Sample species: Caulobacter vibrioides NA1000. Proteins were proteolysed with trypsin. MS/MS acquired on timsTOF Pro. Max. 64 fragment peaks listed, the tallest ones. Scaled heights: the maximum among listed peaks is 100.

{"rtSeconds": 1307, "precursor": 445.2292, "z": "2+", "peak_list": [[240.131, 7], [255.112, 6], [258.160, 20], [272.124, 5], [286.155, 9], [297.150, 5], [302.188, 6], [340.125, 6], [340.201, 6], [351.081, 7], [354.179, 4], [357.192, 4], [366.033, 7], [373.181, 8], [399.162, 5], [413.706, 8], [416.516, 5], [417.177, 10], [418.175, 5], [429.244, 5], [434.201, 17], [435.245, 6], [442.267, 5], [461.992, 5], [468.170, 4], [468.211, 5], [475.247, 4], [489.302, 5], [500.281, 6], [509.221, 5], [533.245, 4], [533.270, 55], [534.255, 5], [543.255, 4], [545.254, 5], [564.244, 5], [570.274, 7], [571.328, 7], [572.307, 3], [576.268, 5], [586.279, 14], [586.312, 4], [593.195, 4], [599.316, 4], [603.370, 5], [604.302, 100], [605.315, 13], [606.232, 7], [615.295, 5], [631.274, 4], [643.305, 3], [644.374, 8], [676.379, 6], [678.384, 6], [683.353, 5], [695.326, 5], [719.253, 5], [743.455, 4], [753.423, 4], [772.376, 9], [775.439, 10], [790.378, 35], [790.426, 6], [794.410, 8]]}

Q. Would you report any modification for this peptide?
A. Negative.

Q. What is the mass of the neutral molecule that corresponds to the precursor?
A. The value is 888.444 Da, the product of (m/z − 1.00728) and 2.

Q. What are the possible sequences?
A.
#1 VWAVSDGR, 0.99

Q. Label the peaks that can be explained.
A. a_2 at 258.160, b_2 at 286.155, b_3 at 357.192, y_4-NH3 at 417.177, y_4 at 434.201, y_5 at 533.270, y_6 at 604.302, y_7-H2O at 772.376, y_7 at 790.378

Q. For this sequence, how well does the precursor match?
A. Expected m/z 445.2300; deviation -1.7 ppm.